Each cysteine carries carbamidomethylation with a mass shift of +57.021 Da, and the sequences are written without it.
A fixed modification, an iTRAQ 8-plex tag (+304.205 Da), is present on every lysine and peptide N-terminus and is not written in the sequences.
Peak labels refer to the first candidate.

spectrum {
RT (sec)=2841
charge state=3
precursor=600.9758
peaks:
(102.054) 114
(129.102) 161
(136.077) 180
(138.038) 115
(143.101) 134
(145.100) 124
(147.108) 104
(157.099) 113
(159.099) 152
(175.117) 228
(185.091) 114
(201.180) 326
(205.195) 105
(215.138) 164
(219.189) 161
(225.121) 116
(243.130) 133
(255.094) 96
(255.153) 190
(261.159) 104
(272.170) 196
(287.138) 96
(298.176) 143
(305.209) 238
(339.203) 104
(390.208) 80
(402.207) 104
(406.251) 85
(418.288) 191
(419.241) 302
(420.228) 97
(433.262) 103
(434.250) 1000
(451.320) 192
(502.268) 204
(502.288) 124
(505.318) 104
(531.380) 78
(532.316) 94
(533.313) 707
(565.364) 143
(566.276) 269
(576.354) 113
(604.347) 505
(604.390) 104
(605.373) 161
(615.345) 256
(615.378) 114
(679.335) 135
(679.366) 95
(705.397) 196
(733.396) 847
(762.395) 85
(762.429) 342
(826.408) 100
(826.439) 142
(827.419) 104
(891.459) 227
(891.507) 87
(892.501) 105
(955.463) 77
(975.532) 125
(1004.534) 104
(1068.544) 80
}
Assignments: 175.117: y1, 272.170: y2, 419.241: y3, 566.276: y4, 679.366: y5, 826.439: y6, 955.463: y7, 1068.544: y8, 434.250: b1, 533.313: b2, 604.347: b3, 733.396: b4, 975.532: b6, 402.207: y3-NH3, 762.429: y6-CH4SO, 406.251: a1, 505.318: a2, 576.354: a3, 102.054: imm E, 305.209: whole tag
Leading candidate: EVAELEFLM[Oxidation]FPR, 0.99
Mods: oxidation on M9
Calculated mass: 1799.9435 Da
Cleavages seen: 11 of 11
From protein: glycine--tRNA ligase (Ahy_A04g017085, A0A445D9W9)
Location: 358-369
Precursor neutral mass: 1799.906 Da

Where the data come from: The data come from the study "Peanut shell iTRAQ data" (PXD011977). Material from Arachis hypogaea was analysed. The sample: run type: fraction series; material: shell; extract: high-pH reversed-phase peptide fraction; itraq channels: mixed treatment conditions. Proteins were cut into peptides with trypsin. Measurements were performed with TripleTOF 5600 as the instrument.